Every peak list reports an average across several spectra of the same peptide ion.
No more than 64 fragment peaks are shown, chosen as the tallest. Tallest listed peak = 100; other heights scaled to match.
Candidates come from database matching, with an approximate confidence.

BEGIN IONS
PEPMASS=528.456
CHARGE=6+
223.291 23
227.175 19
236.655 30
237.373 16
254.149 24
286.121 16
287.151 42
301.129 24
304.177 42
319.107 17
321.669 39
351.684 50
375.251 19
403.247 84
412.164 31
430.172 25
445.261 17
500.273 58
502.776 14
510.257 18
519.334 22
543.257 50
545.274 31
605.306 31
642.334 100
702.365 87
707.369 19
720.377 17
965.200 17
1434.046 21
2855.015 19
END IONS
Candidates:
1. FRVPYGTLLC(+57.02)VSDKPLHGEIKLPGQANR 60%
Identified fragments: internal-LL = 227.175; b2-17 = 287.151; b2 = 304.177; y6^2+ = 321.669; b6-18^2+ = 351.684; a3 = 375.251; b3 = 403.247; y5 = 545.274; y6 = 642.334; b6-18 = 702.365; b6 = 720.377

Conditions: The sample comes from Escherichia coli. Fragmentation: HCD.